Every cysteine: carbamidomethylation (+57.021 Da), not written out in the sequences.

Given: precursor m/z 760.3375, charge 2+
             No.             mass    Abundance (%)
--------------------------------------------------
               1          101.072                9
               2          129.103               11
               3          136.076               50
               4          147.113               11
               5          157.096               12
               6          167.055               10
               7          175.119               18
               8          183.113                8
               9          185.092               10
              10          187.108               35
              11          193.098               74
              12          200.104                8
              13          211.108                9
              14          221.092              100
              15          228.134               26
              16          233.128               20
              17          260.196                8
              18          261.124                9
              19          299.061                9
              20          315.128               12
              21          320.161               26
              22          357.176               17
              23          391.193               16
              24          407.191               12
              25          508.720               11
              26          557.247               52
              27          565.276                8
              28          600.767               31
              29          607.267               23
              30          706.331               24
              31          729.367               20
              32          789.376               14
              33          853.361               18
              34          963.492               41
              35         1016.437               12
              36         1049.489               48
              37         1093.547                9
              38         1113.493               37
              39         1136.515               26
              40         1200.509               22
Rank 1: GYVSPYM(+15.99)VTDSER (0.99)
Modifications: oxidation on M7
Monoisotopic mass: 1518.6661 Da
Stretches of unproven order: G1-Y2, T9-D10, S11-E12
Peak identities: b2 221.092, a2 193.098, y9 2+ 557.247, imm Y 136.076, y9-CH4SO 1049.489, y9 1113.493, internal VS 187.108, y10 2+ 600.767, b3 320.161, y10-CH4SO 1136.515, y6 706.331, y5 607.267, y10 1200.509, internal PY-CO 233.128, y1 175.119, y7 853.361, y3 391.193, y7-CH4SO 789.376, internal SP-CO 157.096, y8 1016.437, b4 407.191, y8 2+ 508.720, internal SP 185.092, internal PY 261.124

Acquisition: Peptides were produced with trypsin as the protease. MS/MS on Q Exactive HF, fragmentation by HCD.